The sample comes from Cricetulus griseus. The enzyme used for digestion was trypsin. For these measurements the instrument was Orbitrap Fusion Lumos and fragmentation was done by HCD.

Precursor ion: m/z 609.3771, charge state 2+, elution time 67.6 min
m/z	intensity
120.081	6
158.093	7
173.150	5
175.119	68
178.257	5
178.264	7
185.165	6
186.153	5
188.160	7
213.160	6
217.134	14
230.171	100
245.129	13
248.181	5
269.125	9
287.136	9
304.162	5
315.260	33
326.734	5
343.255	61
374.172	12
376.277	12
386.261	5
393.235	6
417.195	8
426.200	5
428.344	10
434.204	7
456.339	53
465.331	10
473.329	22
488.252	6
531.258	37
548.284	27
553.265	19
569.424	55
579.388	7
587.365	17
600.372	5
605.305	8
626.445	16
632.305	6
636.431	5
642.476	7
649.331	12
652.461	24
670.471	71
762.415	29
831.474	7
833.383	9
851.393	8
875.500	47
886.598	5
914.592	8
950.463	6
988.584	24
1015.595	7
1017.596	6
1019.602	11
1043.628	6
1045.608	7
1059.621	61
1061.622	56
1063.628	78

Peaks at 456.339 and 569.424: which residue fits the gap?
gap=113.085; residue=leucine or isoleucine (L/I); residue mass=113.084

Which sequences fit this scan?
[TMT6plex]-LILTPFER
Reliability: 99%

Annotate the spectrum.
mz,ion
230.171,whole tag
670.471,b4
175.119,y1
343.255,b1
569.424,b3
456.339,b2
875.500,y7
531.258,y4-NH3
315.260,a1
762.415,y6
548.284,y4
652.461,b4-H2O
217.134,int(PF-CO)
245.129,int(PF)
649.331,y5
374.172,int(PFE)
428.344,a2
287.136,y2-NH3
914.592,b6
158.093,y1-NH3
642.476,a4
434.204,y3-NH3
1043.628,b7
632.305,y5-NH3
120.081,immonium F
886.598,a6
304.162,y2
600.372,precursor-H2O²⁺

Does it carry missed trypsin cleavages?
None present.